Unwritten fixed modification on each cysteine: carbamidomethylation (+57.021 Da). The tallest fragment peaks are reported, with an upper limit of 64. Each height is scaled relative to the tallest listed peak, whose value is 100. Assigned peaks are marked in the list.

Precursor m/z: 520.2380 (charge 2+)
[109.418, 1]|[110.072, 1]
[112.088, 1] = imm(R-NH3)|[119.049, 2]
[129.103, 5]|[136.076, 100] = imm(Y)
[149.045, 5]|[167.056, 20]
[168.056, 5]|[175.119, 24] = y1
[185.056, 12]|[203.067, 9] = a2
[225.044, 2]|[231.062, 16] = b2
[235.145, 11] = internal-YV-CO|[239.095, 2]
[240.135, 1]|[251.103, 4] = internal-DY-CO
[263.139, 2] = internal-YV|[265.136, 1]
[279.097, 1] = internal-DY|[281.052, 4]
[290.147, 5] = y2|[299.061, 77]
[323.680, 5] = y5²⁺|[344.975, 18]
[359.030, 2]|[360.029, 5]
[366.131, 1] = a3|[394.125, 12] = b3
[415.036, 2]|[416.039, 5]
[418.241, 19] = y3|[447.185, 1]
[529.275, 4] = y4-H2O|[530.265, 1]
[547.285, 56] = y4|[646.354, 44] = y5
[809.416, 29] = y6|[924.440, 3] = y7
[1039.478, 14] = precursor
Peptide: DDYVEKDR
Probability: 99%
PTMs: none | Mass error: -0.3 ppm | Matched intensity: 68% | Bonds covered: 7 of 7 | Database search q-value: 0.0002 | From protein: Ribulose bisphosphate carboxylase large chain (rbcL, O03042) | Observed mass: 1038.461 Da | Stretches of unproven order: none

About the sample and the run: This sample is of Arabidopsis thaliana origin. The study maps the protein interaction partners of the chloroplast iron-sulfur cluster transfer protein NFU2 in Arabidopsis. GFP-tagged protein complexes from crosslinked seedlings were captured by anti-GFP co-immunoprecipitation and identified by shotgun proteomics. The sample: material: aerial tissues of seedlings; time: 2 weeks old; extract: anti-GFP co-immunoprecipitation after formaldehyde crosslinking. Proteolysis was carried out with trypsin. Run on Q Exactive. Fragment m/z values are singly charged equivalents where a charge could be assigned, and as recorded otherwise.